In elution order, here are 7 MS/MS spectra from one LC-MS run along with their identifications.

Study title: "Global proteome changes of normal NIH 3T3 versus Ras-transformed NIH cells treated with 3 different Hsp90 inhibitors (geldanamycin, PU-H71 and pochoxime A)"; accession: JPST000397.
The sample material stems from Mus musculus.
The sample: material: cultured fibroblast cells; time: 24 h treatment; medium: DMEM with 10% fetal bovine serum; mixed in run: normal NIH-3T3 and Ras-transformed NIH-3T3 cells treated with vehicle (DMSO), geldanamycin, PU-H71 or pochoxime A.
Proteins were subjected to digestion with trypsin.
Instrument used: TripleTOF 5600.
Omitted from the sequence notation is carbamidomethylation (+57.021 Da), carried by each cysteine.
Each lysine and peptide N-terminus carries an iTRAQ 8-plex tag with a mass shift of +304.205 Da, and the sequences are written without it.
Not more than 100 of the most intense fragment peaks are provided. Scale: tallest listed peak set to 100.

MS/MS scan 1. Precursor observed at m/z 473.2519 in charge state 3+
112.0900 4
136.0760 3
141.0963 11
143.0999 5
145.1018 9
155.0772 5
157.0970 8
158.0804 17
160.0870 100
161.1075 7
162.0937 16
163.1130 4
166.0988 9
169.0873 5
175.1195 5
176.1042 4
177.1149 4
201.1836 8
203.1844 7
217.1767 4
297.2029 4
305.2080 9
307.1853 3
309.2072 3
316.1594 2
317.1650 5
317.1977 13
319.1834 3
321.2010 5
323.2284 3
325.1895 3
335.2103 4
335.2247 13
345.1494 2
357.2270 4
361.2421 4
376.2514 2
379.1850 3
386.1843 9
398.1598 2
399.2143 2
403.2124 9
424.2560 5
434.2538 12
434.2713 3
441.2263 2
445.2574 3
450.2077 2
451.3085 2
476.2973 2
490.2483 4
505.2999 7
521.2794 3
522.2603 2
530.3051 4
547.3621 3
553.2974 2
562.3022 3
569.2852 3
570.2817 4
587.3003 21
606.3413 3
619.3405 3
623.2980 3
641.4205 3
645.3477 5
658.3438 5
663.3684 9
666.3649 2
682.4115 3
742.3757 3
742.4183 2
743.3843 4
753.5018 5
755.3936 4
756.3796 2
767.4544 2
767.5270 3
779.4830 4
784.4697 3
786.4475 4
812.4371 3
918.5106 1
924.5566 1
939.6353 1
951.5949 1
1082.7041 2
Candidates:
  EATGPAPSPMR	99%
Explained intensity: 20% | Cleavages seen: 9 of 10 | Residues whose order the peaks leave open: P9-M10
Peaks accounted for:
| m/z | ion |
|---|---|
| 175.1195 | y1+ |
| 386.1843 | y3-NH3+ |
| 403.2124 | y3+ |
| 434.2538 | b1+ |
| 490.2483 | y4+ |
| 505.2999 | b2+ |
| 569.2852 | y5-H2O+ |
| 570.2817 | y5-NH3+ |
| 587.3003 | y5+ |
| 606.3413 | b3+ |
| 645.3477 | b4-H2O+ |
| 658.3438 | y6+ |
| 663.3684 | b4+ |
| 742.4183 | b5-H2O+ |
| 755.3936 | y7+ |

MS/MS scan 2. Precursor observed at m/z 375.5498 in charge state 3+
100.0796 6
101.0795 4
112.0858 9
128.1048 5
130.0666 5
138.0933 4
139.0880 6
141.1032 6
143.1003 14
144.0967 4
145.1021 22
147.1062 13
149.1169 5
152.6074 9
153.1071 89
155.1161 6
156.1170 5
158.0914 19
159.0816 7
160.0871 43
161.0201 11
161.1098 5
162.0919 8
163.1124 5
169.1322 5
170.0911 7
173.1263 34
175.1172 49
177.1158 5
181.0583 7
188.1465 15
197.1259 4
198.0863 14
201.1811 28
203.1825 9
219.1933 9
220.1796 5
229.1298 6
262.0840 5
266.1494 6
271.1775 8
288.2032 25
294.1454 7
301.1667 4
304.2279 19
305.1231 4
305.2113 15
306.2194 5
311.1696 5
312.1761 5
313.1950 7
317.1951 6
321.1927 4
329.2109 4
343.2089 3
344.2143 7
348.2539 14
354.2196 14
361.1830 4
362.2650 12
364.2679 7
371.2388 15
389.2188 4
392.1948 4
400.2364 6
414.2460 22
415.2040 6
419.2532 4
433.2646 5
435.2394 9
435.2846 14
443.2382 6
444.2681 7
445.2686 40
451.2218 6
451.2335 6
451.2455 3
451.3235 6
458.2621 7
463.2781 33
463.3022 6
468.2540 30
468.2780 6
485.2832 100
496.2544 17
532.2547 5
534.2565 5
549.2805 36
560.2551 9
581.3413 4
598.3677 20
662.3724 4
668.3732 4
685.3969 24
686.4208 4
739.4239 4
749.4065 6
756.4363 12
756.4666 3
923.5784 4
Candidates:
  ASINM(ox)LR	99%
Explained intensity: 38% | Cleavages seen: 6 of 6 | Residues whose order the peaks leave open: none
Peaks accounted for:
| m/z | ion |
|---|---|
| 112.0858 | immonium R-NH3 |
| 158.0914 | y1-NH3+ |
| 175.1172 | y1+ |
| 271.1775 | y2-NH3+ |
| 288.2032 | y2+ |
| 305.2113 | tag ion |
| 348.2539 | a1+ |
| 354.2196 | parent-CH4SO+++ |
| 371.2388 | y3-CH4SO+ |
| 435.2394 | y3+ |
| 435.2846 | a2+ |
| 445.2686 | b2-H2O+ |
| 463.2781 | b2+ |
| 485.2832 | y4-CH4SO+ |
| 532.2547 | y4-NH3+ |
| 549.2805 | y4+ |
| 598.3677 | y5-CH4SO+ |
| 662.3724 | y5+ |
| 685.3969 | y6-CH4SO+ |
| 749.4065 | y6+ |

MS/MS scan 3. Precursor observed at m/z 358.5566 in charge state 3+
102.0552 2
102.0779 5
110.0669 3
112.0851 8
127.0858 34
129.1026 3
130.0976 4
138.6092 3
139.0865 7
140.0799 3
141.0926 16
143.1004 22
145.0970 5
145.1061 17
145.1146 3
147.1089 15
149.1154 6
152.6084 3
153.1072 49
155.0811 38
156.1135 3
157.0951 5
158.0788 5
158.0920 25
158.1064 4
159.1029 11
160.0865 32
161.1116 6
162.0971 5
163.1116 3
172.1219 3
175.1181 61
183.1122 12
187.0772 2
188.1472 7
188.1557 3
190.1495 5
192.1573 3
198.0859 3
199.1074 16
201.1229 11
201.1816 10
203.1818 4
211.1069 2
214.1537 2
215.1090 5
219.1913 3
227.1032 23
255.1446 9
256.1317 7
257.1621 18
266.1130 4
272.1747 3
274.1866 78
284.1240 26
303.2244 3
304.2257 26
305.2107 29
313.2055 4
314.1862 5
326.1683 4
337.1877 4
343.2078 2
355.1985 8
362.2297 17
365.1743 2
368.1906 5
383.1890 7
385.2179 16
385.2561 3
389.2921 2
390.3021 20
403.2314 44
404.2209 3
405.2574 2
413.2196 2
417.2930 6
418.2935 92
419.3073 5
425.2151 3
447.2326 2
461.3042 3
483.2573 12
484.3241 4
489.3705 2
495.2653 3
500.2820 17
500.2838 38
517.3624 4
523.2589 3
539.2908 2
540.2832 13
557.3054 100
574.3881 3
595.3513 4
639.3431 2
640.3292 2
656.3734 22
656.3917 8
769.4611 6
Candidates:
  LVGPEVR	99%
Explained intensity: 59% | Cleavages seen: 6 of 6 | Residues whose order the peaks leave open: none
Peaks accounted for:
| m/z | ion |
|---|---|
| 102.0552 | immonium E |
| 112.0851 | immonium R-NH3 |
| 127.0858 | internal GP-CO |
| 129.1026 | internal VG-CO |
| 155.0811 | internal GP |
| 157.0951 | internal VG |
| 158.0920 | y1-NH3+ |
| 175.1181 | y1+ |
| 199.1074 | internal PE-CO |
| 227.1032 | internal PE |
| 257.1621 | y2-NH3+ |
| 266.1130 | internal GPE-H2O |
| 274.1866 | y2+ |
| 284.1240 | internal GPE |
| 305.2107 | tag ion |
| 326.1683 | internal PEV |
| 383.1890 | internal VGPE |
| 385.2179 | y3-H2O+ |
| 390.3021 | a1+ |
| 403.2314 | y3+ |
| 418.2935 | b1+ |
| 483.2573 | y4-NH3+ |
| 489.3705 | a2+ |
| 500.2820 | y4+ |
| 517.3624 | b2+ |
| 539.2908 | y5-H2O+ |
| 540.2832 | y5-NH3+ |
| 557.3054 | y5+ |
| 574.3881 | b3+ |
| 639.3431 | y6-NH3+ |
| 656.3734 | y6+ |

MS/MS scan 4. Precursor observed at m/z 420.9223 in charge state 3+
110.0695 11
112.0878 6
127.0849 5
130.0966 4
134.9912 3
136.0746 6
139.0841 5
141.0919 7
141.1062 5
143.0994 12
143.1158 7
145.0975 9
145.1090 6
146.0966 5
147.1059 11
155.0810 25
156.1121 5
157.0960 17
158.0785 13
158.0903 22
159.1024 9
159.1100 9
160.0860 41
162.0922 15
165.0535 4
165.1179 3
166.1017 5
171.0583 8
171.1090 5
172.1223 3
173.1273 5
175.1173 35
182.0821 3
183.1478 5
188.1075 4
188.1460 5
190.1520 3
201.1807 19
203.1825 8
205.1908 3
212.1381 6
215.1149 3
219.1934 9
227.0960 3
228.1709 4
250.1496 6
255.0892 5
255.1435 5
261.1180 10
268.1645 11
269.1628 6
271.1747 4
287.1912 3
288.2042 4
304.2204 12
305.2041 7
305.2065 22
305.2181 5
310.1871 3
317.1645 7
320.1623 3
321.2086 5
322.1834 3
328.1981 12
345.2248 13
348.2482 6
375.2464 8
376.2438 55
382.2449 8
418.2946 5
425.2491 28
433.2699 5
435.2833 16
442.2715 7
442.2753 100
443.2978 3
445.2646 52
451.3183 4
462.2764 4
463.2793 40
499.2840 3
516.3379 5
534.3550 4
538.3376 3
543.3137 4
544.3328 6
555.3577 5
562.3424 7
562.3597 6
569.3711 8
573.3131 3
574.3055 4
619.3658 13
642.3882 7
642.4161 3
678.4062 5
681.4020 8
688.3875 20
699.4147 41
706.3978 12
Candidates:
  ASVGSLPGLR	99%
Explained intensity: 55% | Cleavages seen: 9 of 9 | Residues whose order the peaks leave open: none
Peaks accounted for:
| m/z | ion |
|---|---|
| 127.0849 | internal PG-CO |
| 155.0810 | internal PG |
| 157.0960 | internal VG |
| 158.0903 | y1-NH3+ |
| 175.1173 | y1+ |
| 268.1645 | internal LPG |
| 271.1747 | y2-NH3+ |
| 288.2042 | y2+ |
| 328.1981 | y3-NH3+ |
| 345.2248 | y3+ |
| 348.2482 | a1+ |
| 376.2438 | b1+ |
| 425.2491 | y4-NH3+ |
| 435.2833 | a2+ |
| 442.2753 | y4+ |
| 445.2646 | b2-H2O+ |
| 463.2793 | b2+ |
| 534.3550 | a3+ |
| 538.3376 | y5-NH3+ |
| 544.3328 | b3-H2O+ |
| 555.3577 | y5+ |
| 562.3424 | b3+ |
| 619.3658 | b4+ |
| 642.3882 | y6+ |
| 678.4062 | a5+ |
| 681.4020 | y7-H2O+ |
| 688.3875 | b5-H2O+ |
| 699.4147 | y7+ |
| 706.3978 | b5+ |

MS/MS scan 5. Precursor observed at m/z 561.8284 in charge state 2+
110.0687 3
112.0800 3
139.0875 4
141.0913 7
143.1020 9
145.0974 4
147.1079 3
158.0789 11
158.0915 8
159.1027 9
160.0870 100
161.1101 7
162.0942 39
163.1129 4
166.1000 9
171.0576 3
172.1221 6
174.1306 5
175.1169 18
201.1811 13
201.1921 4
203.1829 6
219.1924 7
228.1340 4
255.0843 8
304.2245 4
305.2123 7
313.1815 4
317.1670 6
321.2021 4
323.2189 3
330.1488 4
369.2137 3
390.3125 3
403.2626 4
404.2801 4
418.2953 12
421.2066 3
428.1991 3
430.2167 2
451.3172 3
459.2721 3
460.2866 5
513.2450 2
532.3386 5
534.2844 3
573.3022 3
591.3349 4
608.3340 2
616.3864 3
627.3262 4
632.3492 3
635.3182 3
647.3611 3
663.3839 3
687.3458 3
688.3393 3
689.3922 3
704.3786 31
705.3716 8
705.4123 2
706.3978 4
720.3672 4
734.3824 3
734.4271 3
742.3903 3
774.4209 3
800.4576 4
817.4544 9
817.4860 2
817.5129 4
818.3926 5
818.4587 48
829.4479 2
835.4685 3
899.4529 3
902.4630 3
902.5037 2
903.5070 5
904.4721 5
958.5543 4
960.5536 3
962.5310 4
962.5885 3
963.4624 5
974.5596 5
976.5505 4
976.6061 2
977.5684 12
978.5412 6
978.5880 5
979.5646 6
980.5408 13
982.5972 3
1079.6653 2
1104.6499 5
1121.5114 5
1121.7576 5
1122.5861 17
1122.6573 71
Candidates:
  LNMATLR	90%
Explained intensity: 21% | Cleavages seen: 6 of 6 | Residues whose order the peaks leave open: none
Peaks accounted for:
| m/z | ion |
|---|---|
| 158.0915 | y1-NH3+ |
| 175.1169 | y1+ |
| 305.2123 | tag ion |
| 418.2953 | b1+ |
| 460.2866 | y4+ |
| 532.3386 | b2+ |
| 591.3349 | y5+ |
| 663.3839 | b3+ |
| 688.3393 | y6-NH3+ |
| 705.3716 | y6+ |
| 734.4271 | b4+ |
| 817.4544 | b5-H2O+ |
| 835.4685 | b5+ |
| 1122.6573 | parent+ |

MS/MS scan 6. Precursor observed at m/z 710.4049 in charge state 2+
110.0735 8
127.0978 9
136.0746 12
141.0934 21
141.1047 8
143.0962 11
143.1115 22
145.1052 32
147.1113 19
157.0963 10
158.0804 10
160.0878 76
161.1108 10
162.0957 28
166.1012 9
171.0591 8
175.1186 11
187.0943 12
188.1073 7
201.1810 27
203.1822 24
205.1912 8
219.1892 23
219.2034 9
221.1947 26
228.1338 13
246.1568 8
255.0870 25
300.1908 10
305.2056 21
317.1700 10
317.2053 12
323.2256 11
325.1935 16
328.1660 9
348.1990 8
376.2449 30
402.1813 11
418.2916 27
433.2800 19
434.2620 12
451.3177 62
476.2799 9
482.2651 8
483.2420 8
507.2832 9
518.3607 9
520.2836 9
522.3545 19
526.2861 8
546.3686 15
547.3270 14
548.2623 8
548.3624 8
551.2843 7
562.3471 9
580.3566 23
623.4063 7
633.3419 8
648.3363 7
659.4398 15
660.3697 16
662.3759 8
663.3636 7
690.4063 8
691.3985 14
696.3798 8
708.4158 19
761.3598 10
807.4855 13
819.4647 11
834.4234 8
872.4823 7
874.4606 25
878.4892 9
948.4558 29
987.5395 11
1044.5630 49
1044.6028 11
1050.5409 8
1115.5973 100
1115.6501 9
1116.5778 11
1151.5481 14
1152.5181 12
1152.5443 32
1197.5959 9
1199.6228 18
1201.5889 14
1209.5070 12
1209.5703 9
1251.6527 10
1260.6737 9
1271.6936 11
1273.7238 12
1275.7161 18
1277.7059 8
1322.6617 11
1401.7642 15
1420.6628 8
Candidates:
  AGIICQLNAR	90%
Explained intensity: 11% | Cleavages seen: 7 of 9 | Residues whose order the peaks leave open: Q6-N8
Peaks accounted for:
| m/z | ion |
|---|---|
| 175.1186 | y1+ |
| 246.1568 | y2+ |
| 376.2449 | b1+ |
| 518.3607 | a3+ |
| 659.4398 | b4+ |
| 761.3598 | y6+ |
| 819.4647 | b5+ |
| 874.4606 | y7+ |
| 987.5395 | y8+ |
| 1044.5630 | y9+ |

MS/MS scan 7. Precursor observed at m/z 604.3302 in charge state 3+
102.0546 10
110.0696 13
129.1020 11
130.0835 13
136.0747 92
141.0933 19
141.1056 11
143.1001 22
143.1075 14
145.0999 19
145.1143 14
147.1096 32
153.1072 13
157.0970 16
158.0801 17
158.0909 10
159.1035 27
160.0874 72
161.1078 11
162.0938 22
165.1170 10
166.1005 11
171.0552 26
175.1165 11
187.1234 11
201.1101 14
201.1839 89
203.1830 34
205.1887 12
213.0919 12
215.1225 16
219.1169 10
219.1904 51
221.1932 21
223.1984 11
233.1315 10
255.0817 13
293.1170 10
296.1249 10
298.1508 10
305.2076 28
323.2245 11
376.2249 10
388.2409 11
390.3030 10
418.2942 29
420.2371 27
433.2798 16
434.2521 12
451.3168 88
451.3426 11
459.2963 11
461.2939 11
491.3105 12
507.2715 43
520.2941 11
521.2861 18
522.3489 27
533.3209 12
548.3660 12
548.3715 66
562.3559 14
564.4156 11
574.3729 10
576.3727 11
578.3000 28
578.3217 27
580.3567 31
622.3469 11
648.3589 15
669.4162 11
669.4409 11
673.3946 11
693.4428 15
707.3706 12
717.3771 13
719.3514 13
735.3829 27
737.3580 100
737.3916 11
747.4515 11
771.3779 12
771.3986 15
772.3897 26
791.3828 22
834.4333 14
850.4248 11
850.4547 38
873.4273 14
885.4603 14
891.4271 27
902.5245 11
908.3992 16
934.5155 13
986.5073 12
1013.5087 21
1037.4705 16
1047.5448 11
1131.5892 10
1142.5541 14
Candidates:
  TDTDLYEFAK	98%
Explained intensity: 22% | Cleavages seen: 8 of 9 | Residues whose order the peaks leave open: T1-D2
Peaks accounted for:
| m/z | ion |
|---|---|
| 102.0546 | immonium E |
| 136.0747 | immonium Y |
| 451.3168 | y1+ |
| 521.2861 | b2+ |
| 522.3489 | y2+ |
| 622.3469 | b3+ |
| 669.4162 | y3+ |
| 719.3514 | b4-H2O+ |
| 737.3580 | b4+ |
| 850.4547 | b5+ |
| 1013.5087 | b6+ |
| 1142.5541 | b7+ |